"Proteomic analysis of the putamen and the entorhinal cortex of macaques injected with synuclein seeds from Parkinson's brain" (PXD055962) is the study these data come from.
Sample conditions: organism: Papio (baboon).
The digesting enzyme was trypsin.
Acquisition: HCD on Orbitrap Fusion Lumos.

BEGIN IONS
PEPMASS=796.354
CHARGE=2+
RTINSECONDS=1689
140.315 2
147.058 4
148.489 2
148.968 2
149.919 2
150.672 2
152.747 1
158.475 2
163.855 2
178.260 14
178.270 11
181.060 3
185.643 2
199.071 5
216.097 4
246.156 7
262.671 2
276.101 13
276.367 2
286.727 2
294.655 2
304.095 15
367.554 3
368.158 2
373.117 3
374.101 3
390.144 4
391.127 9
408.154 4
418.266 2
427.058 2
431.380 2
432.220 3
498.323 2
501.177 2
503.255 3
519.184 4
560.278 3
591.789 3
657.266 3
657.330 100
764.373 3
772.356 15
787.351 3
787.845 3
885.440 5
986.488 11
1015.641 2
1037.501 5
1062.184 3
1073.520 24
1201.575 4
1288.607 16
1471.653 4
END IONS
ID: C(+57.02)E(+14.02)SQSTLDPGAGEAR
Est. probability: 90%
Share of listed intensity explained: 70% | Cleavages seen: 11 of 14 | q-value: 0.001 | Protein match: Neuronal pentraxin 1 (NPTX1, A0A8I5R531) | Precursor neutral mass: 1590.693 Da
Peaks accounted for: y2 246.156, y4 432.220, y5 503.255, y6 560.278, y7 657.330, y8 772.356, y9 885.440, y10 986.488, y11 1073.520, y12 1201.575, y13 1288.607, b2 304.095, b3 391.127, b4 519.184, b3-18 373.117, b4-18 501.177, a2 276.101, prec-18(2+) 787.351, prec-17(2+) 787.845, internal SQ 216.097